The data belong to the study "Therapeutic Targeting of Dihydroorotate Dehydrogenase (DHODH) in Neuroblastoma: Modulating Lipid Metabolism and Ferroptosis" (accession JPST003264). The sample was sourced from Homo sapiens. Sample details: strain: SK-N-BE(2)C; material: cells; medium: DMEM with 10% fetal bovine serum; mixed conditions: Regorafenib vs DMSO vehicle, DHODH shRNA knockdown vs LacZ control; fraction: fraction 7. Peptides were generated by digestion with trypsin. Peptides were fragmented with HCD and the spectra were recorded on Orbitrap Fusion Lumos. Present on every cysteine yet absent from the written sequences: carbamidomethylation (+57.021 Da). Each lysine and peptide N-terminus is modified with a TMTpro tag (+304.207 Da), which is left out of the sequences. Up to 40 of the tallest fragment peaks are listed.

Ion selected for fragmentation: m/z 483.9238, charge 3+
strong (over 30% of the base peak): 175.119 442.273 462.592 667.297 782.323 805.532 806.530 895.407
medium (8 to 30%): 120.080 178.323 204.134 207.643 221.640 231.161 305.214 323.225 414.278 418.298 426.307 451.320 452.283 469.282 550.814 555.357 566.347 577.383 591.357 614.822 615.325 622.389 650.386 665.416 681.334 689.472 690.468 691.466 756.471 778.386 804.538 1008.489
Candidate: HLIDNCAFR
Confidence: confident, 99%
Alternatives: none close
Modifications: only the fixed ones
Elemental formula: C57[13C]7H101N17[15N]2O17S
Precursor mass error: -1.6 ppm
Explained intensity: 43%
Organism: Homo sapiens
Measured neutral mass: 1448.750 Da
Order not shown by the fragments: N5-F8
Fragment annotation:
- immonium F, 120.08
- y1, 175.12
- b1^2, 221.64
- cleaved tag, 305.21
- a1, 414.28
- b1, 442.27
- b2, 555.36
- y5, 667.30
- y6, 782.32
- y7, 895.41
- y8, 1008.49